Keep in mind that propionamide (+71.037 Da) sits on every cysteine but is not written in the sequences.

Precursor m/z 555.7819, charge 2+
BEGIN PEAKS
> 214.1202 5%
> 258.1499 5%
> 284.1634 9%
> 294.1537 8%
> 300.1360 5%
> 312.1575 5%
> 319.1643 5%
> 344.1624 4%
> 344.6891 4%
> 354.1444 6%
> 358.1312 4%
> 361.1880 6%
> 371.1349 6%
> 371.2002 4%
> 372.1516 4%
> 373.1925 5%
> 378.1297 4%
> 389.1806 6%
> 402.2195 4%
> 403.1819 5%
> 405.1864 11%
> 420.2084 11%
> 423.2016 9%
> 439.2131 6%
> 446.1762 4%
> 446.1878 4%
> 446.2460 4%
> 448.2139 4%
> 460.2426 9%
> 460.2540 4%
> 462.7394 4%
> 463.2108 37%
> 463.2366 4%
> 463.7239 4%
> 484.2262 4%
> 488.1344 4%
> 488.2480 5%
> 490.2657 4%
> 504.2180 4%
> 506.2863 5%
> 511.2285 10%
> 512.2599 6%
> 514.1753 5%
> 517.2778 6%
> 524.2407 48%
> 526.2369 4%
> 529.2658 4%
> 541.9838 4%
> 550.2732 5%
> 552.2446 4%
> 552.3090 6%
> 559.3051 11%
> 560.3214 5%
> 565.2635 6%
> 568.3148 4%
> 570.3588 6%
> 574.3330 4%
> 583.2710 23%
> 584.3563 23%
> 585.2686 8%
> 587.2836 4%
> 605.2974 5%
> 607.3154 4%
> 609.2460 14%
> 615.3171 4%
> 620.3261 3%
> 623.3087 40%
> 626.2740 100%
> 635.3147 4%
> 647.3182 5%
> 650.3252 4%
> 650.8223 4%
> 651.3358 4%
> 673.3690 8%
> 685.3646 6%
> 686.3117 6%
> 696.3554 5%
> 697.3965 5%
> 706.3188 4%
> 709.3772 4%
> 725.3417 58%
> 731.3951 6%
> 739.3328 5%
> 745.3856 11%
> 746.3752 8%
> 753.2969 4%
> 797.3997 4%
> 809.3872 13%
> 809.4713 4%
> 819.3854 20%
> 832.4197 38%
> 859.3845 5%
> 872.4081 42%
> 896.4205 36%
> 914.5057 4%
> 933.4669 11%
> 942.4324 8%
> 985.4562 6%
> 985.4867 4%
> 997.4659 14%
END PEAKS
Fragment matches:
524.24 → y4
623.31 → y5
312.16 → y5++
809.39 → y6
896.42 → y7
997.47 → y8
488.25 → b4
460.24 → y4-CH4SO
605.30 → y5-H2O
745.39 → y6-CH4SO
832.42 → y7-CH4SO
933.47 → y8-CH4SO
284.16 → b3-H2O
460.25 → a4
Likeliest peptide: LTSWVTEM[Oxidation]K (99%)
Elemental formula: C49H79N11O16S
Bond coverage: 5 of 8
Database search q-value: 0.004
From protein: Spectrin alpha chain, non-erythrocytic 1 (SPTAN1, Q13813)
Species: Homo sapiens
Peptide ends: one end was not made by the enzyme

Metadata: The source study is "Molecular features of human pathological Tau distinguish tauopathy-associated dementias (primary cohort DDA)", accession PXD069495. The specimen is from Homo sapiens. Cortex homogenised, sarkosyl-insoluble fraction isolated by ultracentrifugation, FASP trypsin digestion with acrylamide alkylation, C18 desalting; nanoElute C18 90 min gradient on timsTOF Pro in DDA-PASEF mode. The sample: material: cerebral cortex; clinical group: Alzheimer disease; extract: sarkosyl-insoluble fraction. Proteolytic enzyme: trypsin. Measurements were performed with timsTOF Pro as the instrument.